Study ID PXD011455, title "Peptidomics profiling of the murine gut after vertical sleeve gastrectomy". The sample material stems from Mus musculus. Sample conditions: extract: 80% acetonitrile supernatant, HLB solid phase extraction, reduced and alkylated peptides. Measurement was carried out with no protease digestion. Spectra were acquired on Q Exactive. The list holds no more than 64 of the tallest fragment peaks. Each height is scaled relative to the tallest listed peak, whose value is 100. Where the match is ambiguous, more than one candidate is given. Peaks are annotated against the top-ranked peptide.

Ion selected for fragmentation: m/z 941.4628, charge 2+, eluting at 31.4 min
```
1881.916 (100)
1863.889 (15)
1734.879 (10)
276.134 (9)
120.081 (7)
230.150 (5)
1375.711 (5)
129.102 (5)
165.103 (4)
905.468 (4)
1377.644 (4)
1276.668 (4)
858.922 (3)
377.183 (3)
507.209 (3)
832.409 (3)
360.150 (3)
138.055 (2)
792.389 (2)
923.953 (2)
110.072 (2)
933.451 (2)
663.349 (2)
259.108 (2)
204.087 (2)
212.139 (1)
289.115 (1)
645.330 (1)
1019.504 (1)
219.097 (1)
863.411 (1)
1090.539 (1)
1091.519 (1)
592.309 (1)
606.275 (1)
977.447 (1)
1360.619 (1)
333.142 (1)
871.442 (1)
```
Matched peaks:
- p, 1881.92
- b16, 1734.88
- b2, 276.13
- imm. F, 120.08
- b12, 1375.71
- b8, 905.47
- y13, 1377.64
- b11, 1276.67
- b16-H2O++, 858.92
- b3, 377.18
- y5, 507.21
- b15++, 832.41
- b3-NH3, 360.15
- b7, 792.39
- b6, 663.35
- b2-NH3, 259.11
- internal-SSN, 289.12
- b6-H2O, 645.33
- b9, 1019.50
- y2, 219.10
- y8, 863.41
- y10, 1090.54
- b5, 592.31
- y6, 606.28
- y9, 977.45
- y13-NH3, 1360.62
- y3, 333.14
Best match: FQTKSAELNKEVSSNAE
Certainty: 99%
Molecular formula: C79H128N22O31 | Precursor mass error: -0.3 ppm | Matched intensity: 81% | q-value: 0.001 | From protein: Keratin, type I cytoskeletal 13 (Krt13, P08730) | Residues whose order the peaks leave open: F1-Q2, K10-E11